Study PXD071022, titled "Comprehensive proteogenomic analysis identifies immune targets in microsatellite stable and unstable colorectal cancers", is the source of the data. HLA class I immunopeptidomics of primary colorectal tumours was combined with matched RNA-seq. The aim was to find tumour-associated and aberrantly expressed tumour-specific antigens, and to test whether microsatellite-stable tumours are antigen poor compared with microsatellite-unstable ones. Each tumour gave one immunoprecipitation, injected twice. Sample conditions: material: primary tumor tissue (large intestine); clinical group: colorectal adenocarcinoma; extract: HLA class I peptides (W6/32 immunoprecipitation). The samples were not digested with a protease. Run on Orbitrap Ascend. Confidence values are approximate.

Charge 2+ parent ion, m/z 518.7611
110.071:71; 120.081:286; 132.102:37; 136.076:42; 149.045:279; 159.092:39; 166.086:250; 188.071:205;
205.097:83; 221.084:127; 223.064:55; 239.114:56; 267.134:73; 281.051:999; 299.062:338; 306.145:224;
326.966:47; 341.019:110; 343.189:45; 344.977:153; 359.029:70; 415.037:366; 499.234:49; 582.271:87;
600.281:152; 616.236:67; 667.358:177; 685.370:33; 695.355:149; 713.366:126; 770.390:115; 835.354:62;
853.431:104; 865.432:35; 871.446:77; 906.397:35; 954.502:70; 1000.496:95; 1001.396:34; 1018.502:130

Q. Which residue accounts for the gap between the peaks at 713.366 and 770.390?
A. Gap: 57.024 | Match: glycine (G) | Residue mass: 57.021

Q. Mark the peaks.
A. 166.086 = y(1) +F, 267.134 = y(2) +T, 239.114 = b(2) +HT, 499.234 = b(4) +IM[+15.9949], 600.281 = b(5) +T, 713.366 = b(6) +I, 770.390 = b(7) +G, 306.145 = y(3)-H2O, 582.271 = b(5)-H2O, 695.355 = b(6)-H2O, 853.431 = b(8)-H2O, 685.370 = a(6), 110.071 = immonium H, 120.081 = immonium F

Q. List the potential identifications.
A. HTIM[+15.9949]TIGTF
ID confidence: 0.99

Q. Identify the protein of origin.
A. Galactoside alpha-(1,2)-fucosyltransferase 1 (FUT1, P19526), residues 302 to 310 (not unique: other genes encoding it, 1).